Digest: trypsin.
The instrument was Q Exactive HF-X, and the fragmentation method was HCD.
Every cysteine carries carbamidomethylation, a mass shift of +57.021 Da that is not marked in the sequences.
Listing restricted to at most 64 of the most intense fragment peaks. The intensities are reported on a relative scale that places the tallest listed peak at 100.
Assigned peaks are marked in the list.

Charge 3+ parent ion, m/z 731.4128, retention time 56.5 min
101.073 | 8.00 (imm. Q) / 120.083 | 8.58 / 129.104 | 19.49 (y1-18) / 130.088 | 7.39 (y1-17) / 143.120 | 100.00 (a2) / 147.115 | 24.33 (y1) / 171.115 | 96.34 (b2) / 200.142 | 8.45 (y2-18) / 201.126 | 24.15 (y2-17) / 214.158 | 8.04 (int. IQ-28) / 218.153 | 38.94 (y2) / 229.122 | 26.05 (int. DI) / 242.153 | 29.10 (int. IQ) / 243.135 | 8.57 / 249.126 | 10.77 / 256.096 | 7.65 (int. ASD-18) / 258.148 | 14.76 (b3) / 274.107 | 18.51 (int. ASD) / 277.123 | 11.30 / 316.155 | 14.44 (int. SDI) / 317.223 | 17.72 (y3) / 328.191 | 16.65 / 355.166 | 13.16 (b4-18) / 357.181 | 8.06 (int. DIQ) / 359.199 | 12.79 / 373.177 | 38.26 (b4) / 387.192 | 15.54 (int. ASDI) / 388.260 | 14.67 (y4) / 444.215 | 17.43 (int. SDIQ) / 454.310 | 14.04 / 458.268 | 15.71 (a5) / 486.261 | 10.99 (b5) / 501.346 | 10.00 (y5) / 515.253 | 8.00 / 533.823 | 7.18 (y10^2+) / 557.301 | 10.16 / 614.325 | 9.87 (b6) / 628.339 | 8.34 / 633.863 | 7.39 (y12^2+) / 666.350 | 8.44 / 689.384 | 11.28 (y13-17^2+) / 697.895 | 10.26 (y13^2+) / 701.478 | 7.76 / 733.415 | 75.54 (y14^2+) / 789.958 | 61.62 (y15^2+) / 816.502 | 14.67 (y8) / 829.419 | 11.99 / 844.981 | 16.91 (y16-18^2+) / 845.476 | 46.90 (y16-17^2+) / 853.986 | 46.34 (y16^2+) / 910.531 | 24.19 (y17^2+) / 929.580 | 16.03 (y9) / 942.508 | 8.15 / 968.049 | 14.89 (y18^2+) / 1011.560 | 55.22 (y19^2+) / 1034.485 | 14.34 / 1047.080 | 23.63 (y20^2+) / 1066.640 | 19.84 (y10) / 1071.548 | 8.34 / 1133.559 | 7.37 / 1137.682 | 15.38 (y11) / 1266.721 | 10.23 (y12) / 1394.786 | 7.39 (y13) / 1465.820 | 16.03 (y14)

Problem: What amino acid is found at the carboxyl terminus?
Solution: Lysine, K.

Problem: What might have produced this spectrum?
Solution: VASDIQIAQEAHLDSILAVAK, probability 99%

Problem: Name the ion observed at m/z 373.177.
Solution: You are looking at b4 at m/z 373.177, which corresponds to the first 4 residues (VASD), charge 1+.

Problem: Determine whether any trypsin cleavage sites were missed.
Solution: No site was missed.

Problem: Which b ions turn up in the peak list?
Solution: b2, b3, b4, b5 and b6.

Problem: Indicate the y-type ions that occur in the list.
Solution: y1, y2, y3, y4, y5, y8, y9, y10, y11, y12, y13, y14, y15, y16, y17, y18, y19 and y20.